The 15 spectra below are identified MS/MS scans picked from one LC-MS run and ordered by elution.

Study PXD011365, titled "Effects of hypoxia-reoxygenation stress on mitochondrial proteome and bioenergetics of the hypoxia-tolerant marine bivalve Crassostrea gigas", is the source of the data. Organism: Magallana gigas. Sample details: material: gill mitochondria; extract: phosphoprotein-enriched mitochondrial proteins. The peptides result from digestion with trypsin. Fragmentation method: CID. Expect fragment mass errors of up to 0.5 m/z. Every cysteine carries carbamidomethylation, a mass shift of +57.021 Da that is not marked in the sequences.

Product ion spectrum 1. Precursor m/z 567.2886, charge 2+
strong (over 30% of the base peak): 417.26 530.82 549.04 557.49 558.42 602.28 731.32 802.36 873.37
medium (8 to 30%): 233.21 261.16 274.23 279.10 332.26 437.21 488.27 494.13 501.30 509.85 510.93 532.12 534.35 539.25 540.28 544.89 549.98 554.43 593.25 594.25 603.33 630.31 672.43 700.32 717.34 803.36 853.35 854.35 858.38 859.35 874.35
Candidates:
* LFAAENAGQGR, 99%
Chemical formula: C48H76N16O16
Mass error: +0.1 ppm
Bond coverage: 7 of 10
Assignments:
- y9+, 873.37
- y7+, 731.32
- y6+, 602.28
- y8+, 802.36
- y4+, 417.26
- b7+, 717.34
- b2+, 261.16
- y5+, 488.27
- a2+, 233.21
- b5+, 532.12
- y9+ M+1, 874.35
- y8+ M+1, 803.36
- b3+, 332.26
- b7-NH3+, 700.32
- y10++, 510.93
- y9++, 437.21
- y6+ M+1, 603.33

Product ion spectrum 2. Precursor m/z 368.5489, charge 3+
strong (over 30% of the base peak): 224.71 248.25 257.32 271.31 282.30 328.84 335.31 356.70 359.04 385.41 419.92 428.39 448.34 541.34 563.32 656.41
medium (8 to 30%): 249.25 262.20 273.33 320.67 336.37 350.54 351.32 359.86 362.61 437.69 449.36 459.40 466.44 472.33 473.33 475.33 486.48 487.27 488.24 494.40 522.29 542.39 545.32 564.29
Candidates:
* KLEGLDLSTK, 99%
Chemical formula: C48H86N12O17
Mass error: +1.3 ppm
Bond coverage: 5 of 9
Assignments:
- y3+, 335.31
- b6++, 328.84
- y5+, 563.32
- y5++, 282.30
- b4+, 428.39
- b7++, 385.41
- b5+, 541.34
- y4+, 448.34
- b6+, 656.41
- b5++, 271.31
- y4++, 224.71
- y2+, 248.25
- prec-H2O+++, 362.61
- y5+ M+1, 564.29
- b5+ M+1, 542.39
- b5-H2O++, 262.20
- y4+ M+1, 449.36

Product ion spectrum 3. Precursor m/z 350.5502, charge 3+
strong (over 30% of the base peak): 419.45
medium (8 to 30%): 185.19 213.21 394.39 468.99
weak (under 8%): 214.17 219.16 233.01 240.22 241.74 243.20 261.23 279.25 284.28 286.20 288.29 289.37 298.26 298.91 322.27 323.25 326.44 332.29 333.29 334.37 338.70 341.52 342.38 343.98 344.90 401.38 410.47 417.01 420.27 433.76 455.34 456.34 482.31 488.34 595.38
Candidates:
* LVLEIPTHK, 99%
Chemical formula: C49H84N12O13
Mass error: +0.7 ppm
Bond coverage: 5 of 8
Assignments:
- y7++, 419.45
- a2+, 185.19
- y8++, 468.99
- b2+, 213.21
- y4+, 482.31
- b4+, 455.34
- y4++, 241.74
- y2+, 284.28
- y5+, 595.38
- b4+ M+1, 456.34

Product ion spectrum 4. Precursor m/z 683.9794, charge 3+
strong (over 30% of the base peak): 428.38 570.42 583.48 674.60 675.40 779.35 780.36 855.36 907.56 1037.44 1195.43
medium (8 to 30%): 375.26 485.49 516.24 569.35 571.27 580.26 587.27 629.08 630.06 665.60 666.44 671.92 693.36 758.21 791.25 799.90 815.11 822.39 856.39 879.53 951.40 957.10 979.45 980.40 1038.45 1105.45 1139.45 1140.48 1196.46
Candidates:
* HVDDLIEEEDPAGNGFHR, 99%
Chemical formula: C87H128N26O32
Mass error: -1.2 ppm
Bond coverage: 9 of 17
Assignments:
- y8++, 428.38
- b10+, 1195.43
- y8+, 855.36
- y16++, 907.56
- b6+, 693.36
- b10+ M+1, 1196.46
- y8+ M+1, 856.39
- b7+, 822.39
- y4+, 516.24
- y7+, 758.21
- b5+, 580.26
- y17++, 957.10
- b8+, 951.40

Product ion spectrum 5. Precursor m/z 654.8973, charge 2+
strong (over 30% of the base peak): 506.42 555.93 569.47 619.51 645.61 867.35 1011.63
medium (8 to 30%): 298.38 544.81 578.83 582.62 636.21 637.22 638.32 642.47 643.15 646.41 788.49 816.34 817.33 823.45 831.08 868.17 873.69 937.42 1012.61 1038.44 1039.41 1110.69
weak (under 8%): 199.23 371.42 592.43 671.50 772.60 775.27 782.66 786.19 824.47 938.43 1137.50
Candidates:
* VVVPNEAGLAVLK, 90%
Chemical formula: C60H105N15O17
Mass error: -0.9 ppm
Bond coverage: 3 of 12
Assignments:
- y10+, 1011.63
- y10++, 506.42
- y11++, 555.93
- prec-H2O++, 645.61
- y10+ M+1, 1012.61
- y11+, 1110.69
- b3+, 298.38
- b2+, 199.23
- y8-H2O+, 782.66
- y7+, 671.50

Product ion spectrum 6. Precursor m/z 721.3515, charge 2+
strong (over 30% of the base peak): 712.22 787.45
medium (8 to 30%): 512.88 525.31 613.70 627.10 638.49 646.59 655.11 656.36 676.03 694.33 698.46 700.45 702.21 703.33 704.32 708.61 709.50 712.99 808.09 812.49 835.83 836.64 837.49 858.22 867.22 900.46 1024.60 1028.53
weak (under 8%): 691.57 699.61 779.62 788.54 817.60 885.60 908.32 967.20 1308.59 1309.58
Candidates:
* QGDIQISFYQDK, 90%
Chemical formula: C64H96N16O22
Mass error: -0.0 ppm
Bond coverage: 4 of 11
Assignments:
- prec-H2O++, 712.22
- y6+, 787.45
- y7+, 900.46
- y5+, 700.45
- y8+, 1028.53
- b5-NH3+, 525.31
- y6+ M+1, 788.54

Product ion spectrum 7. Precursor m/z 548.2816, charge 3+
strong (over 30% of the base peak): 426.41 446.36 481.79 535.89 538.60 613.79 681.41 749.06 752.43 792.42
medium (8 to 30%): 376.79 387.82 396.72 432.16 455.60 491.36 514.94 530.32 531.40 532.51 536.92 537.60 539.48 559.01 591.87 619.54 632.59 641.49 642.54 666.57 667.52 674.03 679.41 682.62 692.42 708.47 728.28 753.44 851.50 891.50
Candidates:
* KNDFSSLVAEEYLK, 99%
Chemical formula: C74H115N17O25
Mass error: -1.2 ppm
Bond coverage: 5 of 13
Assignments:
- y6+, 752.43
- b8++, 446.36
- b13++, 749.06
- b7+, 792.42
- y5+, 681.41
- b9++, 481.79
- y7++, 426.41
- y7+, 851.50
- b7-H2O++, 387.82
- y6+ M+1, 753.44
- b8+, 891.50
- y6++, 376.79
- b6+, 679.41
- b7++, 396.72

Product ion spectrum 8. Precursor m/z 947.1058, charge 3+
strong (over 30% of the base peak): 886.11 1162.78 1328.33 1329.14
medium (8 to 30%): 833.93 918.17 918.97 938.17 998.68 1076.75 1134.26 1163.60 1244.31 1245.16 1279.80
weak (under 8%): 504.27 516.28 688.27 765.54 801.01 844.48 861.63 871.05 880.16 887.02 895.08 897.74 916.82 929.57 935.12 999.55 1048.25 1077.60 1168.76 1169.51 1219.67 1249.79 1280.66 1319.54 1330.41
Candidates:
* SPPAYGDGVYTMAGQNRPNPFDISER, 90%
Chemical formula: C123H183N35O41S
Mass error: -2.7 ppm
Bond coverage: 13 of 25
Assignments:
- y24++, 1328.33
- y24+++, 886.11
- y21++, 1162.78
- y22++, 1244.31
- y25+++, 918.17
- y19++, 1076.75
- y17++, 998.68
- y23++, 1279.80
- y20++, 1134.26
- b22++, 1168.76
- y4+, 504.27
- b5+, 516.28
- y13++, 765.54
- b7+, 688.27
- b9+, 844.48
- y16++, 916.82
- y14++, 801.01
- y18++, 1048.25

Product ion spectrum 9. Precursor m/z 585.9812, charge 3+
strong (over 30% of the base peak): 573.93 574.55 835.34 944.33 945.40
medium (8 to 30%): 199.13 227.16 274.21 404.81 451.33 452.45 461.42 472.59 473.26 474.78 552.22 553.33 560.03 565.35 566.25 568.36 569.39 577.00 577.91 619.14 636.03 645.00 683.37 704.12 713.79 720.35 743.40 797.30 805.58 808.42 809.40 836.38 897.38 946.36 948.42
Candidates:
* QILIDPQIDTNMNLK, 90%
Chemical formula: C76H130N20O25S
Mass error: -1.1 ppm
Bond coverage: 5 of 14
Assignments:
- y7+, 835.34
- b7+, 808.42
- y5+, 619.14
- b8++, 461.42
- y8++, 474.78
- b5-H2O+, 565.35
- y7+ M+1, 836.38
- b8-H2O++, 452.45
- y11++, 645.00
- b14++ or y14-H2O++, 805.58
- y8+, 948.42
- b7++, 404.81
- b4-NH3+, 451.33
- b7+ M+1, 809.40
- y6+, 720.35

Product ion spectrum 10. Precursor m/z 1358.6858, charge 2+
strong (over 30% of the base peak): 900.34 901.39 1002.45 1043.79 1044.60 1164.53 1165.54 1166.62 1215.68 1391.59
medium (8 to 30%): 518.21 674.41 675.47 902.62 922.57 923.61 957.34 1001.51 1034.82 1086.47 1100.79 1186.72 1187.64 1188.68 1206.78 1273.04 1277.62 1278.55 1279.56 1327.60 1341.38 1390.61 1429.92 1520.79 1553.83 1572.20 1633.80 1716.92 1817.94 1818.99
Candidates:
* ATDMVIPGNGKLELIYTPEGGQEQR, 90%
Chemical formula: C117H190N32O40S
Mass error: +1.2 ppm
Bond coverage: 9 of 24
Assignments:
- y19++, 1043.79
- y8+, 900.34
- y10+, 1164.53
- y10+ M+1, 1165.54
- y8+ M+1, 901.39
- y9+, 1001.51
- y16+, 1817.94
- b5+, 518.21
- y11+, 1277.62
- y16+ M+1, 1818.99
- y6+, 674.41
- y12+, 1390.61

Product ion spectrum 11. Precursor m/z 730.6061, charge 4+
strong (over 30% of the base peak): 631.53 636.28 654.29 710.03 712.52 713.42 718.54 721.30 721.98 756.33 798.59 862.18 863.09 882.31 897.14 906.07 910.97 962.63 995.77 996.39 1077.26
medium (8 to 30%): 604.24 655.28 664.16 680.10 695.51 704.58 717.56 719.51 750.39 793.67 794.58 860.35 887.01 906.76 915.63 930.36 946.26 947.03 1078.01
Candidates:
* SVNEHFSEPVIKDLQSLNDINDYSR, 99%
Chemical formula: C126H195N35O45
Mass error: -3.2 ppm
Bond coverage: 9 of 24
Organism: Magallana gigas
Assignments:
- y5+, 654.29
- b20+++, 756.33
- b19++, 1077.26
- b17++, 962.63
- y8+, 996.39
- b16++, 906.07
- y17++, 995.77
- b14++, 798.59
- y7+, 882.31
- y5+ M+1, 655.28
- y17+++, 664.16
- b8+, 930.36
- b23+++, 887.01
- b18+++, 680.10
- y16++, 947.03

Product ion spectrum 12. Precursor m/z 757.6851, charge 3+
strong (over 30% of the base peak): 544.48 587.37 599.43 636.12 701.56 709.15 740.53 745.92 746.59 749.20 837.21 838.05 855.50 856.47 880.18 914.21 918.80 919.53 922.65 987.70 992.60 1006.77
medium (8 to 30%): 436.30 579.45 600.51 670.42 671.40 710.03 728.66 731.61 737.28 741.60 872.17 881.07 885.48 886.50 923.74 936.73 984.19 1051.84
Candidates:
* IQDNDADIMALDTGQAYFGGR, 90%
Chemical formula: C96H147N27O35S
Mass error: +2.7 ppm
Bond coverage: 7 of 20
Assignments:
- b16++, 837.21
- b17++, 918.80
- b13++, 709.15
- y8+, 855.50
- y5+, 599.43
- b10++, 544.48
- y4+, 436.30
- y6+, 670.42
- b8+, 885.48
- b14++, 737.28

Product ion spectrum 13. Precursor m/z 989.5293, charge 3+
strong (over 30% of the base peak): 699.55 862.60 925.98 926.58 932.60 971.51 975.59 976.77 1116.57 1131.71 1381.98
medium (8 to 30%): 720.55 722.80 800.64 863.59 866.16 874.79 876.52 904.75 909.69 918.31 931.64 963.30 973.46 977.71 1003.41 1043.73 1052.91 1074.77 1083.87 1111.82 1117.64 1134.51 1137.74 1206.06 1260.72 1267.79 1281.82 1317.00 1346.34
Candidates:
* KLEDAPYSVIPYGCIEGVIYPAVATLK, 90%
Chemical formula: C138H216N30O40S
Mass error: +5.0 ppm
Bond coverage: 9 of 26
Organism: Magallana gigas
Assignments:
- y9+, 975.59
- y17++, 925.98
- b10+, 1116.57
- y8+, 862.60
- y11+, 1131.71
- y7+, 699.55
- y9+ M+1, 976.77
- b10+ M+1, 1117.64
- b16-H2O++, 909.69
- b20++, 1134.51
- y12+, 1260.72
- a8+, 876.52
- b9+, 1003.41
- y8+ M+1, 863.59
- y10+, 1074.77
- y22++, 1206.06

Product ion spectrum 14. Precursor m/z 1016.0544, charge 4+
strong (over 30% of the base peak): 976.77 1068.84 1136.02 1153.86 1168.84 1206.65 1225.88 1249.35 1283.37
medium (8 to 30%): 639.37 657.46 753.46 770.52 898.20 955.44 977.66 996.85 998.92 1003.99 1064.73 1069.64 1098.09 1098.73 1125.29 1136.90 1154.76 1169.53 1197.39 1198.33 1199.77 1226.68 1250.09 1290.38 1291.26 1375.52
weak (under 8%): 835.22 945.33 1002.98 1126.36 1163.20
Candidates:
* NTTQLVLTQAEIAVEGSGLLAPQTIDISSPIKPGDEVKK, 90%
Chemical formula: C178H302N46O61
Mass error: -1.4 ppm
Bond coverage: 13 of 38
Assignments:
- y20++, 1068.84
- y18++, 976.77
- y33+++, 1136.02
- y22++, 1153.86
- y24++, 1225.88
- y35+++, 1206.65
- y36+++, 1249.35
- y21++, 1125.29
- y23++, 1197.39
- y32+++, 1098.09
- y25++, 1290.38
- b6+, 657.46
- b11+, 1199.77
- b7-NH3+, 753.46
- b7+, 770.52
- y27++, 1375.52
- b6-H2O+, 639.37
- b16++, 835.22
- y19-H2O++, 1002.98

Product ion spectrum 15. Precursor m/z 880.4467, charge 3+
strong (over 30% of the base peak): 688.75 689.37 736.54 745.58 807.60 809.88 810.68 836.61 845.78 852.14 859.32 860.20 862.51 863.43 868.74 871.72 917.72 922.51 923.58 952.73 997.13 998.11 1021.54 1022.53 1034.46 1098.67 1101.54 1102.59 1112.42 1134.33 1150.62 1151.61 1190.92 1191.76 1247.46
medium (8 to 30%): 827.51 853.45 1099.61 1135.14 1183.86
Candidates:
* DAAVEATDKAEFQIEVDAYEAILK, 90%
Chemical formula: C117H183N27O42
Mass error: +6.4 ppm
Bond coverage: 11 of 23
Organism: Magallana gigas
Assignments:
- b14++, 745.58
- y8+, 922.51
- y9+, 1021.54
- b15++, 809.88
- y10+, 1150.62
- b13++, 688.75
- y10+ M+1, 1151.61
- b11+, 1101.54
- y6+, 736.54
- b20++, 1098.67
- b21++, 1134.33
- y8+ M+1, 923.58
- y9+ M+1, 1022.53
- b23++, 1247.46
- b18++, 952.73
- b19++, 1034.46
- b11+ M+1, 1102.59
- y7+, 807.60